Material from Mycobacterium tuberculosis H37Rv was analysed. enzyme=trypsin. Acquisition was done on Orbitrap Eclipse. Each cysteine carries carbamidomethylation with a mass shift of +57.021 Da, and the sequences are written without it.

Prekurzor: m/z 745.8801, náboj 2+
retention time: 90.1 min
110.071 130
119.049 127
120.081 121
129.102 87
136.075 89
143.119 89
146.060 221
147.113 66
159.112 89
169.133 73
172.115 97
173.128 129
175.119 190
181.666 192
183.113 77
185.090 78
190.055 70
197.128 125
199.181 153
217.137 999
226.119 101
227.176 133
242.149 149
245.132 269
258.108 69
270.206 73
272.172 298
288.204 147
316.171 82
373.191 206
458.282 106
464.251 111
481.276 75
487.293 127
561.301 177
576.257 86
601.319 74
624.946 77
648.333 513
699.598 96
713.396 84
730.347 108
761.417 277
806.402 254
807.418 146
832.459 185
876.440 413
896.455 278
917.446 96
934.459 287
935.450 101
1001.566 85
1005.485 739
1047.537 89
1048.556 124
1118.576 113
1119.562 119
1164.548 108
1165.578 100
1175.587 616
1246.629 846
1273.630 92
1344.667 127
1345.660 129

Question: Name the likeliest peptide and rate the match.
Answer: MIAGLEDISSGELR
Certainty: 0.99

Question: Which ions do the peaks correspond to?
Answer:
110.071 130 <none>
119.049 127 <none>
120.081 121 <none>
129.102 87 <none>
136.075 89 <none>
143.119 89 <none>
146.060 221 <none>
147.113 66 <none>
159.112 89 <none>
169.133 73 <none>
172.115 97 <none>
173.128 129 <none>
175.119 190 <y1>
181.666 192 <none>
183.113 77 <none>
185.090 78 <none>
190.055 70 <none>
197.128 125 <none>
199.181 153 <none>
217.137 999 <a2>
226.119 101 <none>
227.176 133 <none>
242.149 149 <int(IAG)>
245.132 269 <b2>
258.108 69 <none>
270.206 73 <none>
272.172 298 <none>
288.204 147 <y2>
316.171 82 <b3>
373.191 206 <b4>
458.282 106 <none>
464.251 111 <none>
481.276 75 <none>
487.293 127 <none>
561.301 177 <y5>
576.257 86 <none>
601.319 74 <none>
624.946 77 <none>
648.333 513 <y6>
699.598 96 <none>
713.396 84 <none>
730.347 108 <b7>
761.417 277 <y7>
806.402 254 <none>
807.418 146 <none>
832.459 185 <none>
876.440 413 <y8>
896.455 278 <none>
917.446 96 <none>
934.459 287 <none>
935.450 101 <none>
1001.566 85 <none>
1005.485 739 <y9>
1047.537 89 <none>
1048.556 124 <none>
1118.576 113 <y10>
1119.562 119 <none>
1164.548 108 <none>
1165.578 100 <none>
1175.587 616 <y11>
1246.629 846 <y12>
1273.630 92 <none>
1344.667 127 <none>
1345.660 129 <none>

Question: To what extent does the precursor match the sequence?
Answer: The calculated value is m/z 745.8796, and the resulting error is +0.7 ppm.

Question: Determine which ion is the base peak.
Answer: Peak m/z 217.137 -> a2: the first 2 residues (MI), charge 1+, minus CO.

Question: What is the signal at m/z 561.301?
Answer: The ion y5 accounts for m/z 561.301: the last 5 residues (SGELR), charge 1+.

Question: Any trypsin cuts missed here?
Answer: Zero missed sites.